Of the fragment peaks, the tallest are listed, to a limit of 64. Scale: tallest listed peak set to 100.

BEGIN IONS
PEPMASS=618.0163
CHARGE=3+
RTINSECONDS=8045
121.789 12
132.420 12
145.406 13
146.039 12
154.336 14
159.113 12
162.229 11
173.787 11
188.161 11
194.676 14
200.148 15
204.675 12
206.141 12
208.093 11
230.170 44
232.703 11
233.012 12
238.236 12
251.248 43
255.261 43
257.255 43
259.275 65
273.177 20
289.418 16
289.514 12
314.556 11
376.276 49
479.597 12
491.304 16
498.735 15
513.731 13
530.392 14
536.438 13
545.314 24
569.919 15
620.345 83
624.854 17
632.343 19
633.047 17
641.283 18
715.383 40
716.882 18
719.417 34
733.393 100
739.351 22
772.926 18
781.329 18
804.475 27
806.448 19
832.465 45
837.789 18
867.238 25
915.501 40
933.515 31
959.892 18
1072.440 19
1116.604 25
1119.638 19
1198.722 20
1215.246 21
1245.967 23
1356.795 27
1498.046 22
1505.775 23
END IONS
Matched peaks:
376.276,y1
491.304,y2
620.345,y3
719.417,y4
806.448,y5
1119.638,y8
545.314,b3
632.343,b4
733.393,b5
832.465,b6
933.515,b7
715.383,b5-H2O
915.501,b7-H2O
230.170,cleaved tag
Ranking:
1. [+229.1629]-IDSSTVTLSVEDK[+229.1629] - 99%
Mods: a TMT 6/10/11-plex tag on the N-terminus and a TMT 6/10/11-plex tag on K13 | Molecular formula: C74[13C]8H140N16[15N]2O29 | Calculated monoisotopic mass: 1851.0243 Da | Precursor mass error: +1.5 ppm | Matched intensity: 38% | Bonds covered: 10 of 12 | Source protein: SCO-spondin (MGAL_10B040589, A0A8B6DPQ0) | Organism: Mytilus galloprovincialis | Observed mass: 1851.027 Da

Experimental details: Organism: Mytilus galloprovincialis. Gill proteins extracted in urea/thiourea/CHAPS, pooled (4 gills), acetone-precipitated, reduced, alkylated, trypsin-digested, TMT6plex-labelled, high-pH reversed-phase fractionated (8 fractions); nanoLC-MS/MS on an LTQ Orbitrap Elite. Sample conditions: run type: fraction series; material: gills; mixed conditions: control, solvent control (acetone) and TDCPP 10 µg/L at 7 and 28 days; extract: high pH reversed-phase peptide fraction; fraction: fraction 3. Peptides were produced with trypsin as the protease. Acquisition instrument: LTQ Orbitrap Elite.